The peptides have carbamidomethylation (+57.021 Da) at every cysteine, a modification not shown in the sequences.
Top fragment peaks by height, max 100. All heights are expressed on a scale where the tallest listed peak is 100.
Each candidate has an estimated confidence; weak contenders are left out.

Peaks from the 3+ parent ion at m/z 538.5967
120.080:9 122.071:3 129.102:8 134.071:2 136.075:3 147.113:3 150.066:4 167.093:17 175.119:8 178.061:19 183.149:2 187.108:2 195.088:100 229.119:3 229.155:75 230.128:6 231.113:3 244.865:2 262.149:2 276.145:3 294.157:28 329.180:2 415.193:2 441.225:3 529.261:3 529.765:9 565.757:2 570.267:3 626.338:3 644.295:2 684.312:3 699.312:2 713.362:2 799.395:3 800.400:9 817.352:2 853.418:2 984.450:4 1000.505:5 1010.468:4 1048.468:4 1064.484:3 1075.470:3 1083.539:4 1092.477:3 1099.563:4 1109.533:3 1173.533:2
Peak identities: 120.080 immonium F; 167.093 a2; 195.088 b2; 229.155 y2; 276.145 b3-18; 294.157 b3; 441.225 b4; 565.757 b9^2; 570.267 b5; 684.312 b12-18^2; 699.312 b6
Top hit: GHVFEEM(ox)QRPGTPL
Match confidence: 99%
Runners-up: none close
Modified residues: oxidation on M7
Calculated monoisotopic mass: 1612.7668 Da
Error: +0.9 ppm
Backbone bonds with an ion: 7 of 13
Neutral mass: 1612.768 Da
Order taken from the database: G1-H2, M7-R9, P10-T12, P13-L14

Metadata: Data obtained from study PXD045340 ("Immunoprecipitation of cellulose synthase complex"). Sample organism: Arabidopsis thaliana. Sample conditions: material: seedlings; genotype: expressing LTi6b-GFP; treatment: control bait LTi6b-GFP; time: 10 days old; extract: GFP-Trap immunoprecipitation, on-bead trypsin digest. enzyme=trypsin. Tandem mass spectra were obtained on Q Exactive by means of HCD fragmentation.